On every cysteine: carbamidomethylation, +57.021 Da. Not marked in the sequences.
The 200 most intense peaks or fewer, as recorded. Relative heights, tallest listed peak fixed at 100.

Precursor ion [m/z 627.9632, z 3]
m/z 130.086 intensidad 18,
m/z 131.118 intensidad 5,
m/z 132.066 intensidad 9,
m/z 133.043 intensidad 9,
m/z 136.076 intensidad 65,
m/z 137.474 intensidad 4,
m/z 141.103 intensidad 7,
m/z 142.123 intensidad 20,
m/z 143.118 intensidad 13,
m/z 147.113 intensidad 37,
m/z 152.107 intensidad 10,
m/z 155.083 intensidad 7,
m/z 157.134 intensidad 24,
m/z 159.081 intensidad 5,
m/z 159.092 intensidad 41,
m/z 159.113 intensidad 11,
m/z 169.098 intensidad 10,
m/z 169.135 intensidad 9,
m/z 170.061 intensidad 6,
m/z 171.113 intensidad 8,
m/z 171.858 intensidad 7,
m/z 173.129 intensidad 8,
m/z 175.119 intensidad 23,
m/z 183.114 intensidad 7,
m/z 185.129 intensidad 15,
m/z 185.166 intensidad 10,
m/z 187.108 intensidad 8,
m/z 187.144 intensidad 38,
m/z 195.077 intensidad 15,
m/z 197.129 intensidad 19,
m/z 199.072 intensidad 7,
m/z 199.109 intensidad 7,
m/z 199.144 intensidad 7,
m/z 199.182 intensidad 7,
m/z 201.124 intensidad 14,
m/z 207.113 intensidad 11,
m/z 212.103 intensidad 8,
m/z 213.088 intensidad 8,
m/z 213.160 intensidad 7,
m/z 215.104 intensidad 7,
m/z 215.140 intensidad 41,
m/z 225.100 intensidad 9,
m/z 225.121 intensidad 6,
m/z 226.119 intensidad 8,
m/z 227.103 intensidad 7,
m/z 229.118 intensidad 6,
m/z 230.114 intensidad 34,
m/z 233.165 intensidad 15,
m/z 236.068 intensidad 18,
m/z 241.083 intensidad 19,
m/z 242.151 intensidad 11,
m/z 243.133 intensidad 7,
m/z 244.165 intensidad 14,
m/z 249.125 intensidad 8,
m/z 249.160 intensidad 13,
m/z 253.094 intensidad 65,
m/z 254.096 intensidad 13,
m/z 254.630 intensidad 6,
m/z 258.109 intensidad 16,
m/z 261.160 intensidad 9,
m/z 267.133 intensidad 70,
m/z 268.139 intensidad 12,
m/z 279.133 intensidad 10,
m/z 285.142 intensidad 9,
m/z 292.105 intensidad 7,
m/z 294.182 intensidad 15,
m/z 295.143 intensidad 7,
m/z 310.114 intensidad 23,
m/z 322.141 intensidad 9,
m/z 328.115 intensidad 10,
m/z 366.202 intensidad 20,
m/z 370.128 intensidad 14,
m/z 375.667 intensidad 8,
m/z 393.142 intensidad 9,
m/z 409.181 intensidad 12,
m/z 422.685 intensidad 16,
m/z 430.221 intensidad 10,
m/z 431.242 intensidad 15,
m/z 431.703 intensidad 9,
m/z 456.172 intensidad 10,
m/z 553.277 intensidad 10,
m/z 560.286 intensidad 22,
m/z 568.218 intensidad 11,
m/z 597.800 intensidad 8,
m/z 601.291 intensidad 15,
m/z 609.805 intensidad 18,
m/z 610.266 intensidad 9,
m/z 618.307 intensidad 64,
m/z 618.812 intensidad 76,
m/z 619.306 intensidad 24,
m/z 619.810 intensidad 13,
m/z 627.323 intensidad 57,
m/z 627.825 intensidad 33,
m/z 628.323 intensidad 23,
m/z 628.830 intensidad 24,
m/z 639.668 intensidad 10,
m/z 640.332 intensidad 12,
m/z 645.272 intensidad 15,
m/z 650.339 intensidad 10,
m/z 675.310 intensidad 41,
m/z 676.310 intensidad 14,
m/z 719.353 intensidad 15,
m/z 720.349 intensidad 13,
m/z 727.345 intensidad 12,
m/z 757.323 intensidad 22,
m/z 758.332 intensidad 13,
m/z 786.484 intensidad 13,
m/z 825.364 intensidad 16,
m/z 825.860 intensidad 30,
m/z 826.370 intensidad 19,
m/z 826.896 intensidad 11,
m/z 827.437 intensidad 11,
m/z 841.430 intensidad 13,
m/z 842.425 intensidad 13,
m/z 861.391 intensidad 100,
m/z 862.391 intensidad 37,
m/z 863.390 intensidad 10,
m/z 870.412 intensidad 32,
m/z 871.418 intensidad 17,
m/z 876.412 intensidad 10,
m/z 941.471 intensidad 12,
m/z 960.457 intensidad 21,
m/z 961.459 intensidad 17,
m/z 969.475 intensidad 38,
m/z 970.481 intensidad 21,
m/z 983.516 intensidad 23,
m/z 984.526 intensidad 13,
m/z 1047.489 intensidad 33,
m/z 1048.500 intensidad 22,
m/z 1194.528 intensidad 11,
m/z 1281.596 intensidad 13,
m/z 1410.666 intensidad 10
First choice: LTQEESFSVWDEHFK
P(correct): 99%
Formula: C86H120N20O28
Monoisotopic mass: 1880.8581 Da
Error: +5.1 ppm
Explained intensity: 28%
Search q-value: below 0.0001
Protein's organism: Mus musculus
Precursor neutral mass: 1880.868 Da
Order taken from the database: L1-T2, Q3-E5, S6-F7
Peak identities:
mz,ion
861.39,y6
215.14,b2
675.31,y5
159.09,immonium W
187.14,a2
147.11,y1
862.39,y6 iso1
1047.49,y8
825.86,y13-17(2+)
1048.50,y8 iso1
560.29,y4
960.46,y7
197.13,b2-18
130.09,y1-17
961.46,y7 iso1
422.69,y6-17(2+)
825.36,y13-18(2+)
294.18,y2
601.29,b5
431.24,y3
676.31,y5 iso1
1281.60,y10
568.22,internal WDEH
863.39,y6 iso2
322.14,internal SFS

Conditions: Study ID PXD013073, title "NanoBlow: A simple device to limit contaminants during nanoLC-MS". Sample origin: Mus musculus. Experimental condition: material: brain tryptic digest; dose: 100 ng peptide injected. Digest: trypsin. Mass spectrometer: Q Exactive. Fragmentation method: HCD.